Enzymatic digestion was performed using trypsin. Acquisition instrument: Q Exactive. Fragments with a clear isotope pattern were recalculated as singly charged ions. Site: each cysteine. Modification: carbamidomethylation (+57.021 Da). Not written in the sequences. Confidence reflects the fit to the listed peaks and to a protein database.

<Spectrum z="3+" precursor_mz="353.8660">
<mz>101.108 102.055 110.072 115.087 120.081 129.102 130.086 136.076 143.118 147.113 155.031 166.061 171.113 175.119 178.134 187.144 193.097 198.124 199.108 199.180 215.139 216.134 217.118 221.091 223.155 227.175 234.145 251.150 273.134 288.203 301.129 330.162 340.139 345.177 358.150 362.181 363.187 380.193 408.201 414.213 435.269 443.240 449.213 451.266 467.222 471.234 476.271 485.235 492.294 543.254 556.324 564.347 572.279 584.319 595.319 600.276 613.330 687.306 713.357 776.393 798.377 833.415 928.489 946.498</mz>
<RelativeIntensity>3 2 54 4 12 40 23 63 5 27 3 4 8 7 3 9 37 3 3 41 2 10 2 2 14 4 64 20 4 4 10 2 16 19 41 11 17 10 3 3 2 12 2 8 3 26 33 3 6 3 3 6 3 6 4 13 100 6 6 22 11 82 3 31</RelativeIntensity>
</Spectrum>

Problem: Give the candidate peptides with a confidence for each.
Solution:
#1 ILGYHIESK - 99%

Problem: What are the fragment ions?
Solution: 101.108 Imm-K | 102.055 Imm-E | 110.072 Imm-H | 129.102 y1-H2O | 130.086 y1-NH3 | 136.076 Imm-Y | 143.118 internal LG-CO | 147.113 y1 | 171.113 internal LG | 193.097 internal GY-CO | 199.180 a2 | 216.134 y2-H2O | 217.118 y2-NH3 | 221.091 internal GY | 223.155 internal HI-CO | 227.175 b2 | 234.145 y2 | 251.150 internal HI | 273.134 internal YH-CO | 301.129 internal YH | 345.177 y3-H2O | 358.150 internal GYH | 362.181 internal HIE-H2O | 363.187 y3 | 380.193 internal HIE | 408.201 y7-H2O++ | 414.213 internal YHI | 467.222 internal HIES | 471.234 internal LGYH | 476.271 y4 | 543.254 internal YHIE | 556.324 a5 | 584.319 b5 | 595.319 y5-H2O | 613.330 y5 | 776.393 y6 | 833.415 y7 | 928.489 y8-H2O | 946.498 y8

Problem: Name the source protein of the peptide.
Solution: Titin isoform X1 (ttn.2, A0AC58GHF7), residues 21071 to 21079.

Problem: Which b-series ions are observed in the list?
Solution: b2 and b5.